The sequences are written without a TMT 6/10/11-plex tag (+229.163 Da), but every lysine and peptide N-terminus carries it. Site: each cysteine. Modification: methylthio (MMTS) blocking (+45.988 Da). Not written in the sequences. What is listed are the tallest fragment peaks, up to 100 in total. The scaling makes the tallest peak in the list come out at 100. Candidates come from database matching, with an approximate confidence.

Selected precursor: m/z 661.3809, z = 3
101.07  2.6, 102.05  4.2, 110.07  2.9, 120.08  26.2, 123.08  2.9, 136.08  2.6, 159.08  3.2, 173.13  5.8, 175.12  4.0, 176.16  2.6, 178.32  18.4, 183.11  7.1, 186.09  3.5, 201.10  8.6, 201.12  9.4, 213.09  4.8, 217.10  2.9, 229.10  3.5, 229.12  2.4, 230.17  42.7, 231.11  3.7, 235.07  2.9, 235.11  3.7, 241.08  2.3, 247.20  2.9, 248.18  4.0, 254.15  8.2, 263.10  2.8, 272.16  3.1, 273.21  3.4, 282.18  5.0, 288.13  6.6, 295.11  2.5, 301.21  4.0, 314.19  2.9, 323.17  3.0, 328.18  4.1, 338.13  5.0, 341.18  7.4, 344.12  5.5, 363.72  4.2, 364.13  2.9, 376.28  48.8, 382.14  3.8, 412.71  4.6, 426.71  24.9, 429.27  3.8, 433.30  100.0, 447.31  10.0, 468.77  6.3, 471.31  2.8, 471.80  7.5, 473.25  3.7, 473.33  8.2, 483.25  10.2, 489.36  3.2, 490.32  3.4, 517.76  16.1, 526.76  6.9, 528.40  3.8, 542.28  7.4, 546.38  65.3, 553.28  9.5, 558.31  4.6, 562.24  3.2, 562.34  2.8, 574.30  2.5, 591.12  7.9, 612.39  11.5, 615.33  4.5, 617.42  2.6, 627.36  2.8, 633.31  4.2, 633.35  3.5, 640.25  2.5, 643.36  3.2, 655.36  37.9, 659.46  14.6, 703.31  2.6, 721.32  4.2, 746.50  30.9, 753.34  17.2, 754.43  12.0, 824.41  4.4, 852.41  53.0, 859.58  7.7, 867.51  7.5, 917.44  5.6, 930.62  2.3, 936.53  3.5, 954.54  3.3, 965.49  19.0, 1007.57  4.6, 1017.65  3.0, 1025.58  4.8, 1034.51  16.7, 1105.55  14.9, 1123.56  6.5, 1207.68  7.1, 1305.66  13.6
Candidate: AGDS(+79.97)IVLSAISILGK (confidence 0.99)
Mods: phosphorylation on S4 | Matched intensity: 61% | Bond coverage: 13 of 14 | Species: Mus musculus | Observed mass: 1981.121 Da
Peak labels: SA internal 159.08, LS-CO internal 173.13, LS-H2O internal 183.11, LS internal 201.12, intact tag 230.17, LSA-H2O internal 254.15, LSA internal 272.16, a(1) 273.21, b(1) 301.21, y(1) 376.28, y(2) 433.30, b(3) 473.25, b(4)-H3PO4 542.28, y(3) 546.38, b(4) 640.25, b(5)-H3PO4 655.36, y(4) 659.46, y(5) 746.50, b(5) 753.34, b(6)-H3PO4 754.43, a(6) 824.41, b(6) 852.41, y(6) 859.58, b(7)-H3PO4 867.51, y(7) 930.62, b(8)-H3PO4 954.54, b(7) 965.49, y(8) 1017.65, b(9)-H3PO4 1025.58, b(8)-H2O 1034.51, b(9)-H2O 1105.55, b(9) 1123.56, b(11)-H2O 1305.66

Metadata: Material from Mus musculus was analysed. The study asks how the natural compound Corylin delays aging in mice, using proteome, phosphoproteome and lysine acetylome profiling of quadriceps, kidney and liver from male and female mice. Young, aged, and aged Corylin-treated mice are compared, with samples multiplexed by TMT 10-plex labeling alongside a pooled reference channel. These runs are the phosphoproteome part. Recorded for this sample: strain: C57BL/6J; material: quadriceps muscle; extract: TiO2 phosphopeptide enrichment (acetyl-lysine flow-through); sex: female; mixed groups: young, aged, aged + Corylin, pooled reference. Proteolytic enzyme: trypsin. Measurements were performed with Orbitrap Fusion Lumos as the instrument.